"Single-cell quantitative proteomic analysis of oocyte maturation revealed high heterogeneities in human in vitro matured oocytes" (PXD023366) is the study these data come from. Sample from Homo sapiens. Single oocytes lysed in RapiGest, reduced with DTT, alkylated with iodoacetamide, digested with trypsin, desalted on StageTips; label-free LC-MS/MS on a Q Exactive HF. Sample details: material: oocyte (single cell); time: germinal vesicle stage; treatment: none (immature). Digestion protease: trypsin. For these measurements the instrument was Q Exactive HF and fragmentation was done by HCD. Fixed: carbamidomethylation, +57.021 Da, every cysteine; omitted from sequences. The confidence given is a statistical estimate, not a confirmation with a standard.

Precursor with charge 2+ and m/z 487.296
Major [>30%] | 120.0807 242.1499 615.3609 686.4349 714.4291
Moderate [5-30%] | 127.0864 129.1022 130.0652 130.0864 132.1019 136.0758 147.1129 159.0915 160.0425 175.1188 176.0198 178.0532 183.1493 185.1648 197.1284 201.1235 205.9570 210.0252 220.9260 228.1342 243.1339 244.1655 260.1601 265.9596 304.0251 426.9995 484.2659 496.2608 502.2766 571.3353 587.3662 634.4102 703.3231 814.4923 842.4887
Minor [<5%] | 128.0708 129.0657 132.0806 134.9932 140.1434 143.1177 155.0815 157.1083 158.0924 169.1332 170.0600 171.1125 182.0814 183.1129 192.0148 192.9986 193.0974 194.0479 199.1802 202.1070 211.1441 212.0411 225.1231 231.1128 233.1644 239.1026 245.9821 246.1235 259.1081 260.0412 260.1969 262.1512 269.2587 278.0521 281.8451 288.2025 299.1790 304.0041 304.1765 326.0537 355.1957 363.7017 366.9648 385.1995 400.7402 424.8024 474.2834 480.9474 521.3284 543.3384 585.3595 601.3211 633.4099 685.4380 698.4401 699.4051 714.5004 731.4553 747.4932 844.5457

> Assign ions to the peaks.
m/z 120.0807: immonium F
m/z 132.1019: y1
m/z 242.1499: y2-H2O
m/z 243.1339: y2-NH3
m/z 260.1601: y2
m/z 299.1790: b5-H2O^2+
m/z 304.1765: b2
m/z 474.2834: a4
m/z 484.2659: b4-H2O
m/z 502.2766: b4
m/z 587.3662: a5
m/z 615.3609: b5
m/z 686.4349: a6
m/z 714.4291: b6
m/z 814.4923: a7
m/z 842.4887: b7

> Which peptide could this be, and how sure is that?
RFPTLVQL
ID confidence: secure, 98%
Competing matches: n/a

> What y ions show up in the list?
y1 and y2.

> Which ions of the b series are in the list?
b2, b4, b5, b6 and b7.